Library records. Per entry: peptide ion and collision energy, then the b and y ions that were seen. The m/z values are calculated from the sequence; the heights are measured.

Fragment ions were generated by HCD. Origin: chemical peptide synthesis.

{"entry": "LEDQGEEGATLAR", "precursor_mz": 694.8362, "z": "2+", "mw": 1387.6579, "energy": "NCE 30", "Mz": [175.119,243.134,246.156,358.161,359.240,460.288,486.219,516.259,531.325,543.241,573.773,588.346,717.389,801.326,846.432,903.453,1031.512,1146.539,1275.581], "height": [22,67,18,24,10,26,10,5,9,5,9,63,63,4,23,100,22,59,6], "ion": ["y1","b2","y2","b3","y3","y4","b4","y10++","y5","b5","y11++","y6","y7","b7","y8","y9","y10","y11","y12"]}

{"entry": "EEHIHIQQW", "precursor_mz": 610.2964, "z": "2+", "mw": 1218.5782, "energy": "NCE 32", "Mz": [205.097,259.092,323.651,333.156,380.193,396.151,444.222,461.214,481.254,508.251,509.235,574.298,646.294,711.357,759.378,824.441,887.437,961.500,1015.496], "height": [63,6,5,24,13,72,34,5,14,23,52,1,100,9,66,6,52,7,14], "ion": ["y1","b2","b5++","y2","b6++","b3","b7++","y3","y7++","b8++","b4","y4","b5","y5","b6","y6","b7","y7","b8"]}

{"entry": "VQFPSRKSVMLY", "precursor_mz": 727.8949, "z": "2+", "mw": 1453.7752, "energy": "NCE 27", "Mz": [182.081,228.134,295.165,375.203,540.797,614.331,637.358,678.361,843.484,1029.584,1080.587,1160.625,1227.655], "height": [28,100,21,31,8,30,14,12,6,16,52,11,35], "ion": ["y1","b2","y2","b3","y9++","y10++","b11++","y11++","b7","b9","y9","b10","y10"]}

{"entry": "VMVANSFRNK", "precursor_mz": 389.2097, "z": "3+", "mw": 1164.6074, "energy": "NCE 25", "Mz": [147.113,231.116,261.156,326.182,330.185,383.204,417.257,418.722,468.257,533.777,564.325,651.357,765.400,836.437,935.506], "height": [34,24,3,2,2,18,2,41,100,46,6,10,23,28,3], "ion": ["y1","b2","y2","y5++","b3","y6++","y3","y7++","y8++","y9++","y4","y5","y6","y7","y8"]}

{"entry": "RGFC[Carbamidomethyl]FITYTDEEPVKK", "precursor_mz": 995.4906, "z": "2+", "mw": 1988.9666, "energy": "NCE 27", "Mz": [147.113,275.208,471.329,600.372,729.414,781.381,882.429,1045.492,1261.567,1390.610,1519.652,1715.773,1843.868], "height": [9,49,87,18,32,21,15,15,51,27,100,28,10], "ion": ["y1","y2","y4","y5","y6","b6","b7","b8","b10","b11","b12","b14","b15"]}

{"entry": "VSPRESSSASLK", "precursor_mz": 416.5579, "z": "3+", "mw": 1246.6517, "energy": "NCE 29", "Mz": [147.113,187.108,253.153,260.197,347.229,418.266,482.757,505.298,531.283,574.799,592.330,679.362,808.405], "height": [12,13,1,5,5,2,2,3,100,62,1,1,2], "ion": ["y1","b2","y5++","y2","y3","y4","y9++","y5","y10++","y11++","y6","y7","y8"]}

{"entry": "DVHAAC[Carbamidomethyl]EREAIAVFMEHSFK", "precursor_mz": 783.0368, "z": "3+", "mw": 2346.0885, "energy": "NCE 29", "Mz": [147.113,215.103,294.181,352.162,381.213,423.199,494.236,518.272,570.249,626.791,662.309,711.843,778.355,782.901,915.419,925.424,927.437,962.956,998.474,1024.492,1067.004,1095.529], "height": [7,1,2,7,2,2,1,1,3,3,4,3,1,100,1,3,2,5,7,2,2,2], "ion": ["y1","b2","y2","b3","y3","b4","b5","y4","b10++","b11++","b12++","b13++","y6","y13++","b16++","y7","y15++","y16++","y17++","y8","y18++","y9"]}

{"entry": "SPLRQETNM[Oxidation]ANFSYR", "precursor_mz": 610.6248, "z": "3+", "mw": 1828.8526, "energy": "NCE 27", "Mz": [175.119,185.092,298.176,338.182,343.666,356.193,406.717,425.214,452.703,454.277,463.738,509.724,537.256,560.248,572.283,572.774,629.796,686.326,703.330,711.378,757.363,766.849,812.426,823.391,904.398,926.469,1018.441,1073.504], "height": [10,11,2,7,3,3,8,35,9,7,27,8,49,6,57,10,9,100,2,18,81,10,19,22,16,28,7,4], "ion": ["y1","b2","b3","y2","y5++","b6++","b7++","y3","y7++","b4","b8++","y8++","b9++","y9++","y4","b10++","b11++","y5","b12++","b6","y6","y12++","b7","y13++","y7","b8","y8","b9"]}

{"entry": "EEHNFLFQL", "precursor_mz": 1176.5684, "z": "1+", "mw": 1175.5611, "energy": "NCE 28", "Mz": [260.160,396.151,407.229,510.194,657.263,667.381,770.347,781.424,917.415,918.483,1045.474,1047.526], "height": [3,20,4,48,93,2,100,2,62,20,44,2], "ion": ["y2","b3","y3","b4","b5","y5","b6","y6","b7","y7","b8","y8"]}